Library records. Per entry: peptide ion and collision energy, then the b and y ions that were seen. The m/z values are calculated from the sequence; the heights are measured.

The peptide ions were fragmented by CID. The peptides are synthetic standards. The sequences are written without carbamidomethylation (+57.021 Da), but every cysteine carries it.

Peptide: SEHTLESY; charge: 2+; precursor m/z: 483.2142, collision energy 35
	mass: 182.08 intensity: 559 assignment: y1
	mass: 217.08 intensity: 20 assignment: b2
	mass: 269.11 intensity: 809 assignment: y2
	mass: 349.16 intensity: 10 assignment: b6²⁺
	mass: 354.14 intensity: 40 assignment: b3
	mass: 375.18 intensity: 30 assignment: y6²⁺
	mass: 392.68 intensity: 130 assignment: b7²⁺
	mass: 398.16 intensity: 60 assignment: y3
	mass: 455.19 intensity: 50 assignment: b4
	mass: 511.24 intensity: 20 assignment: y4
	mass: 568.27 intensity: 170 assignment: b5
	mass: 612.29 intensity: 30 assignment: y5
	mass: 697.32 intensity: 999 assignment: b6
	mass: 749.35 intensity: 30 assignment: y6
	mass: 784.35 intensity: 779 assignment: b7

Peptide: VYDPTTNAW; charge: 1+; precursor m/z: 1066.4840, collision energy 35
	mass: 491.22 intensity: 20 assignment: y4
	mass: 576.27 intensity: 30 assignment: b5
	mass: 677.31 intensity: 110 assignment: b6
	mass: 689.33 intensity: 460 assignment: y6
	mass: 791.36 intensity: 260 assignment: b7
	mass: 804.35 intensity: 240 assignment: y7
	mass: 862.39 intensity: 999 assignment: b8

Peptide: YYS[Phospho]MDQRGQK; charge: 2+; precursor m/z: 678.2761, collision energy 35
	mass: 275.17 intensity: 20 assignment: y2
	mass: 308.68 intensity: 60 assignment: y5²⁺
	mass: 327.13 intensity: 310 assignment: b2
	mass: 332.19 intensity: 130 assignment: y3
	mass: 366.19 intensity: 60 assignment: y6²⁺
	mass: 431.71 intensity: 110 assignment: y7²⁺
	mass: 488.29 intensity: 180 assignment: y4
	mass: 494.13 intensity: 250 assignment: b3
	mass: 512.68 intensity: 20 assignment: b7²⁺
	mass: 515.21 intensity: 689 assignment: y8²⁺
	mass: 541.19 intensity: 10 assignment: b8²⁺
	mass: 596.74 intensity: 80 assignment: y9²⁺
	mass: 605.22 intensity: 70 assignment: b9²⁺
	mass: 616.35 intensity: 999 assignment: y5
	mass: 625.17 intensity: 889 assignment: b4
	mass: 731.38 intensity: 230 assignment: y6
	mass: 740.20 intensity: 330 assignment: b5
	mass: 862.42 intensity: 509 assignment: y7
	mass: 868.26 intensity: 30 assignment: b6
	mass: 1024.36 intensity: 130 assignment: b7
	mass: 1029.42 intensity: 130 assignment: y8
	mass: 1081.38 intensity: 30 assignment: b8
	mass: 1209.44 intensity: 140 assignment: b9

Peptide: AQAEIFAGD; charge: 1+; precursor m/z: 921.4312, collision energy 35
	mass: 400.18 intensity: 30 assignment: b4
	mass: 409.17 intensity: 20 assignment: y4
	mass: 513.27 intensity: 210 assignment: b5
	mass: 522.26 intensity: 100 assignment: y5
	mass: 651.30 intensity: 40 assignment: y6
	mass: 660.34 intensity: 460 assignment: b6
	mass: 722.34 intensity: 100 assignment: y7
	mass: 731.37 intensity: 999 assignment: b7
	mass: 788.39 intensity: 579 assignment: b8

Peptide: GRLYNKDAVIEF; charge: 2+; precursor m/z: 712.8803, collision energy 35
	mass: 214.13 intensity: 30 assignment: b2
	mass: 295.13 intensity: 60 assignment: y2
	mass: 327.21 intensity: 50 assignment: b3
	mass: 366.71 intensity: 40 assignment: b6²⁺
	mass: 408.21 intensity: 140 assignment: y3
	mass: 411.22 intensity: 10 assignment: y7²⁺
	mass: 424.22 intensity: 110 assignment: b7²⁺
	mass: 459.74 intensity: 160 assignment: b8²⁺
	mass: 468.25 intensity: 50 assignment: y8²⁺
	mass: 490.28 intensity: 270 assignment: b4
	mass: 507.28 intensity: 130 assignment: y4
	mass: 509.28 intensity: 260 assignment: b9²⁺
	mass: 549.78 intensity: 30 assignment: y9²⁺
	mass: 565.82 intensity: 999 assignment: b10²⁺
	mass: 578.32 intensity: 60 assignment: y5
	mass: 604.32 intensity: 340 assignment: b5
	mass: 606.32 intensity: 20 assignment: y10²⁺
	mass: 630.34 intensity: 689 assignment: b11²⁺
	mass: 684.37 intensity: 100 assignment: y11²⁺
	mass: 693.35 intensity: 30 assignment: y6
	mass: 732.42 intensity: 320 assignment: b6
	mass: 821.44 intensity: 40 assignment: y7
	mass: 847.44 intensity: 400 assignment: b7
	mass: 918.48 intensity: 200 assignment: b8
	mass: 935.48 intensity: 50 assignment: y8
	mass: 1017.55 intensity: 819 assignment: b9
	mass: 1098.55 intensity: 10 assignment: y9
	mass: 1130.63 intensity: 430 assignment: b10
	mass: 1211.63 intensity: 30 assignment: y10
	mass: 1259.67 intensity: 20 assignment: b11